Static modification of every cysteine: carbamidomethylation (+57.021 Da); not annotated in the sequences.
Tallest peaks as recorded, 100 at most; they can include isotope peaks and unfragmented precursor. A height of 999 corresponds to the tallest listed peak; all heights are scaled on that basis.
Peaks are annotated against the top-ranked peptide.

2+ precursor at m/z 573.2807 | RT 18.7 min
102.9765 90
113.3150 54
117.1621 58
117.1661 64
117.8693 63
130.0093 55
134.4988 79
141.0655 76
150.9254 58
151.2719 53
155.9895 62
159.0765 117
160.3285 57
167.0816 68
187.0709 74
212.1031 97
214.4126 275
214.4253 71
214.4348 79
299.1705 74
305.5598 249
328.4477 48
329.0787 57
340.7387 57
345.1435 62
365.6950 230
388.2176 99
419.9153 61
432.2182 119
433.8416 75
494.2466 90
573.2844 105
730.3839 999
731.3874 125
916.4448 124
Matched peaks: 432.22 -> y(4)+, 730.38 -> y(7)+ +P(ox)GK, 365.70 -> y(7)++, 916.44 -> y(9)+ +GE, 494.25 -> y(10)++ +A, 159.08 -> b(2)+ +GT, 141.07 -> b(2)-H2O+, 212.10 -> b(3)-H2O+, 573.28 -> prec++, 187.07 -> internal GE, 299.17 -> internal P(ox)GK, 731.39 -> y(7)+ M+1
Sequences that fit:
  GTAGEP(ox)GKAGER (prob. 0.40)

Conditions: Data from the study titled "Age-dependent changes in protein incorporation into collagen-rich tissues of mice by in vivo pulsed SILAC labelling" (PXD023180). organism=Mus musculus. Recorded for this sample: treatment: pulsed SILAC heavy lysine diet. Cleavage enzyme: trypsin. Fragmentation by HCD.